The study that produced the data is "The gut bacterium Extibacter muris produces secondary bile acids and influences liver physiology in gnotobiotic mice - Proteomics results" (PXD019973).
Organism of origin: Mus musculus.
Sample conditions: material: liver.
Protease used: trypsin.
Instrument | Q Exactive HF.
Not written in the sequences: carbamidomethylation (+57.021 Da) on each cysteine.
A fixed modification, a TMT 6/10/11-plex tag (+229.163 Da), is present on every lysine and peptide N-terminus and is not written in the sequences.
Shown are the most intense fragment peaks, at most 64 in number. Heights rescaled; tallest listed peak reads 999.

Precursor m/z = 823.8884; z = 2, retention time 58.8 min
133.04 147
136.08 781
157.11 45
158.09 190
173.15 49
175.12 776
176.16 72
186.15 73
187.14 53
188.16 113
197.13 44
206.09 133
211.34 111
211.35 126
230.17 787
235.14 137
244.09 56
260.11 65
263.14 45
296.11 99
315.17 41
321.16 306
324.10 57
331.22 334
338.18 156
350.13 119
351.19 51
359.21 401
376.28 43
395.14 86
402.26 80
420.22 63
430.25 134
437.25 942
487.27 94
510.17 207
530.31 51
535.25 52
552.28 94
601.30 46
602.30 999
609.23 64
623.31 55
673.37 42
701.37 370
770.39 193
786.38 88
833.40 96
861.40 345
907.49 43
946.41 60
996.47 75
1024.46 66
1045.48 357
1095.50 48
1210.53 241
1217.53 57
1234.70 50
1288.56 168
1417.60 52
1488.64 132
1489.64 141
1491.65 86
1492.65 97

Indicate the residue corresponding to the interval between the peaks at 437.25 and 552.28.
The spacing comes out at 115.03. That corresponds to aspartate (D), residue mass 115.03.

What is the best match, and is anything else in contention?
1) EAGDVCYADVYR (firm)

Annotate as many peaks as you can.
[(133.04, "Imm-C(cam)"), (136.08, "Imm-Y"), (157.11, "y1-H2O"), (158.09, "y1-NH3"), (175.12, "y1"), (230.17, "intact tag"), (235.14, "int. VY-CO"), (244.09, "int. AGD"), (260.11, "int. VC"), (263.14, "int. VY"), (296.11, "int. CY-CO"), (321.16, "y2-NH3"), (324.10, "int. CY"), (331.22, "a1"), (338.18, "y2"), (350.13, "int. YAD"), (359.21, "b1"), (395.14, "int. CYA"), (402.26, "a2"), (420.22, "y3-NH3"), (430.25, "b2"), (437.25, "y3"), (487.27, "b3"), (510.17, "int. CYAD"), (535.25, "y4-NH3"), (552.28, "y4"), (602.30, "b4"), (623.31, "y5"), (673.37, "a5"), (701.37, "b5"), (786.38, "y6"), (833.40, "a6"), (861.40, "b6"), (946.41, "y7"), (996.47, "a7"), (1024.46, "b7"), (1045.48, "y8"), (1095.50, "b8"), (1210.53, "b9"), (1217.53, "y10"), (1288.56, "y11")]

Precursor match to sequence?
Referenced to the computed m/z of 823.8877, the error is +0.8 ppm.

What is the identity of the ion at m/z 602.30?
That's b4 at m/z 602.30, in other words the first 4 residues (EAGD), charge 1+.

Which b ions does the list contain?
b1, b2, b3, b4, b5, b6, b7, b8 and b9.

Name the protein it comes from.
Serine/arginine-rich splicing factor 1 (Srsf1, Q6PDM2), residues 143 to 154.